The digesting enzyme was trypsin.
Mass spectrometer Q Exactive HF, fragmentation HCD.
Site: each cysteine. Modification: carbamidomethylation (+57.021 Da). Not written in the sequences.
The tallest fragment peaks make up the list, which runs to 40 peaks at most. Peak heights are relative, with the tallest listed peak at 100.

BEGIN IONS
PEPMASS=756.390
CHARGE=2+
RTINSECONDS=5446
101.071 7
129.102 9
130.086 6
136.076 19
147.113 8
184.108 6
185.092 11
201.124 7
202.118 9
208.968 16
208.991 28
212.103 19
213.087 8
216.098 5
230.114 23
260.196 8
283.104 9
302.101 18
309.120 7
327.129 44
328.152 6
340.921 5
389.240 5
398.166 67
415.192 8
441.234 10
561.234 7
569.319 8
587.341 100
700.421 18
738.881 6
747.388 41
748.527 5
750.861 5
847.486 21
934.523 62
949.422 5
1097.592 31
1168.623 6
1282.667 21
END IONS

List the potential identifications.
QTNAYSFLPTELK (0.99)

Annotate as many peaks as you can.
587.341 y5
398.166 b4-NH3
934.523 y8
327.129 b3-NH3
747.388 parent-H2O 2+
1097.592 y9
230.114 b2
1282.667 y11
847.486 y7
212.103 b2-H2O
136.076 imm(Y)
700.421 y6
441.234 int(LPTE)
202.118 a2
129.102 y1-H2O
415.192 b4
213.087 b2-NH3
260.196 y2
147.113 y1
569.319 y5-H2O
101.071 a1
561.234 b5-NH3
1168.623 y10
328.152 int(PTE)
130.086 y1-NH3
389.240 y3
216.098 int(TN)

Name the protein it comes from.
GMP synthase (BSQ49_02045, A0A3Q8C8N8, Liquorilactobacillus hordei), residues 111 to 123.

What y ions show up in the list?
y1, y2, y3, y5, y6, y7, y8, y9, y10 and y11.

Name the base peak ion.
The signal at m/z 587.341 is annotated y5: the last 5 residues (PTELK), charge 1+.

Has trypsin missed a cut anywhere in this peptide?
It has none.